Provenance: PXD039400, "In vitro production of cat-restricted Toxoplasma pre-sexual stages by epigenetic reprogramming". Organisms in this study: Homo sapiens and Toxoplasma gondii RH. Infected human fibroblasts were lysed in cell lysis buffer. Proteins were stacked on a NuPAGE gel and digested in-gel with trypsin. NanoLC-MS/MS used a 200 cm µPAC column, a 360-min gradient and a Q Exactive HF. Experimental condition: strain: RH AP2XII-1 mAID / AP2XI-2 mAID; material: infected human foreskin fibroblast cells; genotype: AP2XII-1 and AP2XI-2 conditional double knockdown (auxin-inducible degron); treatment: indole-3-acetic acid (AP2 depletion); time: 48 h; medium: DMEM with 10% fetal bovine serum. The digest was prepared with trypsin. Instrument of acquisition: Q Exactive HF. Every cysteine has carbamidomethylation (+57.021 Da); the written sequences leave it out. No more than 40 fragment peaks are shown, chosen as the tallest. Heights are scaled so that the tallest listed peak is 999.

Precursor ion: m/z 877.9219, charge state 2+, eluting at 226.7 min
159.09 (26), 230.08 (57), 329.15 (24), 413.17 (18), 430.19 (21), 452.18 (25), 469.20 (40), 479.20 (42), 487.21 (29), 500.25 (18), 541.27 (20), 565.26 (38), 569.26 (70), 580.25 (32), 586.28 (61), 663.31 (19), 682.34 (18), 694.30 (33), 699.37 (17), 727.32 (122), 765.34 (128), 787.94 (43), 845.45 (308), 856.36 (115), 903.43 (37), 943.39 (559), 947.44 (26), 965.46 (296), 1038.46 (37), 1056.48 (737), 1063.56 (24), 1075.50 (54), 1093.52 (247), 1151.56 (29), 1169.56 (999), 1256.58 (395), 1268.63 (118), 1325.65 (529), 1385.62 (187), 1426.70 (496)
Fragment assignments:
y(4): 479.20
y(5) +T: 580.25
y(6) +F: 727.32
y(7) +E: 856.36
y(8) +S: 943.39
y(9) +L: 1056.48
y(10) +I: 1169.56
y(11) +V: 1268.63
y(12) +G: 1325.65
y(13) +T: 1426.70
b(2) +DN: 230.08
b(3) +V: 329.15
b(4) +T: 430.19
b(5) +G: 487.21
b(6) +V: 586.28
b(7) +I: 699.37
y(10)-H2O: 1151.56
b(4)-NH3: 413.17
b(5)-H2O: 469.20
b(6)-NH3: 569.26
b(7)-NH3: 682.34
Call: DNVTGVILSEFTGCSR
Confidence: 99%
Modifications: only the fixed ones
Formula: C73H119N21O27S
Error: -0.7 ppm
Share of listed intensity explained: 68%
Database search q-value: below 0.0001
Protein's organism: Toxoplasma gondii
Precursor neutral mass: 1753.829 Da
Stretches of unproven order: D1-N2, G13-R16
Another precursor seems to contribute: LAWEYQSLAEQMMR, charge 2, m/z 878.42; its peaks: b(4) 500.25, y(4) 565.26, b(5) 663.31, y(5) 694.30, y(6) 765.34, y(8) 965.46, y(9) 1093.52, y(10) 1256.58, y(11) 1385.62